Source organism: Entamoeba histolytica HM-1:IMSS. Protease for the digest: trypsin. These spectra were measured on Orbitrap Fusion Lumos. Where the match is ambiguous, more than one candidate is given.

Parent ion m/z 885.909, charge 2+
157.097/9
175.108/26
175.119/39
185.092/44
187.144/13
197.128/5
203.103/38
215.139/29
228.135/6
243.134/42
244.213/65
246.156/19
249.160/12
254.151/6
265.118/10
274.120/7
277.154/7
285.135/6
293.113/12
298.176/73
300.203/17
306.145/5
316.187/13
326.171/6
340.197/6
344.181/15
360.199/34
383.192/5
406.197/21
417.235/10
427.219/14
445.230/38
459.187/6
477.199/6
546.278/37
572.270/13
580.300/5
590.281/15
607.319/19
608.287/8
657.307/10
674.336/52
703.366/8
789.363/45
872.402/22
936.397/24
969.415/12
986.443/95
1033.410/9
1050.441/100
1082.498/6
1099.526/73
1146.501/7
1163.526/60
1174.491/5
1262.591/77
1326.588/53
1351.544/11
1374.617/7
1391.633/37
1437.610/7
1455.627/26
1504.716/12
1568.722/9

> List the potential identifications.
TTLEYLNM(ox)DQWNAR
Probability correct: 0.99
Could also be: nothing close

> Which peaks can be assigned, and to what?
1050.441 (y(8)), 986.443 (y(8)-CH4SO), 1262.591 (y(10)-CH4SO), 298.176 (b(3)-H2O), 1099.526 (y(9)-CH4SO), 1163.526 (y(9)), 1326.588 (y(10)), 674.336 (y(5)), 789.363 (y(6)), 185.092 (b(2)-H2O), 243.134 (internal LE), 175.119 (y(1)), 203.103 (b(2)), 445.230 (b(4)), 1391.633 (y(11)-CH4SO), 546.278 (y(4)), 360.199 (y(3)), 215.139 (internal TL), 1455.627 (y(11)), 175.108 (a(2)), 936.397 (y(7)), 872.402 (y(7)-CH4SO), 406.197 (internal LEY), 246.156 (y(2)), 344.181 (internal TLE), 590.281 (b(5)-H2O), 427.219 (b(4)-H2O), 316.187 (b(3)), 187.144 (internal TL-CO), 1504.716 (y(12)-CH4SO), 293.113 (internal EY), 249.160 (internal YL-CO), 657.307 (y(5)-NH3), 417.235 (a(4)), 265.118 (internal EY-CO), 1568.722 (y(12)), 1033.410 (y(8)-NH3), 703.366 (b(6)-H2O), 608.287 (b(5)), 277.154 (internal YL), 1146.501 (y(9)-NH3), 1437.610 (y(11)-H2O), 326.171 (internal TLE-H2O), 228.135 (internal LN), 580.300 (a(5)), 197.128 (internal TL-H2O)

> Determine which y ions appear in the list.
y1, y2, y3, y4, y5, y6, y7, y8, y9, y10, y11 and y12.

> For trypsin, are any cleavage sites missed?
Zero.

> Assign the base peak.
m/z 1050.441 is due to y(8), that is, the last 8 residues (NMDQWNAR), charge 1+.